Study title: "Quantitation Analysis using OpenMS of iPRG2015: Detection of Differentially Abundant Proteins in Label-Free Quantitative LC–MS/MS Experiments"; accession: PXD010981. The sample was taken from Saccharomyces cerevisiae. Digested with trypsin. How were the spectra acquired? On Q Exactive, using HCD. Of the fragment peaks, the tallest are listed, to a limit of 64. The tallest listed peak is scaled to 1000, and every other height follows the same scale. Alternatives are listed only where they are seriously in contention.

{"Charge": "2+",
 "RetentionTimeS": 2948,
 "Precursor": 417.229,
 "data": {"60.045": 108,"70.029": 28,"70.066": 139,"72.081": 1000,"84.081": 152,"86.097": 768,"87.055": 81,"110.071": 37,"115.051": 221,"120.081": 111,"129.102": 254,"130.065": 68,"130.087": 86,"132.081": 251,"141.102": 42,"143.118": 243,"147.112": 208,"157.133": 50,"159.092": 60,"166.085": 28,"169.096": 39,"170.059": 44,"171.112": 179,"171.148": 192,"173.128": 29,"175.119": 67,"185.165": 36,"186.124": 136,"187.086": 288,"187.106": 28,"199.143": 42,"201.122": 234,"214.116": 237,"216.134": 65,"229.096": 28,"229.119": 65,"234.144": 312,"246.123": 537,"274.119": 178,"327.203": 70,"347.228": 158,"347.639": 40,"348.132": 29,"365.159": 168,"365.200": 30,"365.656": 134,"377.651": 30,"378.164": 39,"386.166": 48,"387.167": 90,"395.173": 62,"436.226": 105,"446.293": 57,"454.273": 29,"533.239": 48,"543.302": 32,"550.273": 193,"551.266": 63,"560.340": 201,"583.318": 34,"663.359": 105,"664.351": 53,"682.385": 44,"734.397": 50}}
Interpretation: SWNVISK (99%)
Molecular formula: C38H60N10O11 | Theoretical neutral mass: 832.4443 Da | Matched intensity: 58% | Backbone bonds with an ion: 5 of 6 | Protein match: Mitochondrial import inner membrane translocase subunit TIM13 (TIM13, P53299) | Measured neutral mass: 832.443 Da | Stretches of unproven order: S1-W2
Labelled peaks: a1 60.045; imm. V 72.081; imm. K-NH3 84.081; imm. L/I 86.097; imm. N 87.055; y1-H2O 129.102; y1-NH3 130.087; y1 147.112; imm. W 159.092; int. IS-CO 173.128; int. NV-CO 186.124; int. IS 201.122; int. NV 214.116; y2-H2O 216.134; y2 234.144; a2 246.123; b2 274.119; int. NVI 327.203; y3 347.228; y6-NH3++ 365.200; y4 446.293; y5 560.340